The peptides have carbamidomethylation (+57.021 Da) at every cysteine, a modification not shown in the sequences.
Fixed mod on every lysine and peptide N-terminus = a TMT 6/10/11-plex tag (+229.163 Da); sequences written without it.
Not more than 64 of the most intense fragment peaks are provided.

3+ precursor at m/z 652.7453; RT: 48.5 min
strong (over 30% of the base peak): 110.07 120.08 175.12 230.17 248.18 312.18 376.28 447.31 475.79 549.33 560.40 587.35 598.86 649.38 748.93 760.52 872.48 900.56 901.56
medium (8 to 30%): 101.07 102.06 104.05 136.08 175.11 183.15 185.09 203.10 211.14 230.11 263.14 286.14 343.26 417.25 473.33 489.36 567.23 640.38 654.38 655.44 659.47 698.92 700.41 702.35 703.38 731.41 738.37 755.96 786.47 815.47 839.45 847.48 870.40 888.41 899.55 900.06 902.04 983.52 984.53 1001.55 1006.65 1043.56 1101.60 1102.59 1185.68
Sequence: TFKDFVTVIAK
Confidence: confident
Modified residues: only the fixed ones | Calculated monoisotopic mass: 1955.2064 Da | Precursor error: +3.9 ppm | Bond coverage: 7 of 10 | Observed mass: 1955.214 Da | Residues the ladder does not order: T1-D4
Assigned peaks: 376.28 y1, 447.31 y2, 560.40 y3, 659.47 y4, 760.52 y5, 1006.65 y7, 475.79 b4++, 549.33 b5++, 598.86 b6++, 649.38 b7++, 698.92 b8++, 640.38 b7-H2O++, 120.08 imm F, 230.17 intact tag

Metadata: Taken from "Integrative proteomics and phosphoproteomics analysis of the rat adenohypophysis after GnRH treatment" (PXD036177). The material is from Rattus norvegicus. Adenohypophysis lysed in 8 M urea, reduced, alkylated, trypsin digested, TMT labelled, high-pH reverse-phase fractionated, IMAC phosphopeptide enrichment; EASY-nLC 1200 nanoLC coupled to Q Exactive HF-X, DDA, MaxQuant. Experimental condition: material: adenohypophysis; multiplexed conditions: negative control and GnRH (gonadorelin) treated. The digestion used trypsin. Peptide fragmentation: HCD.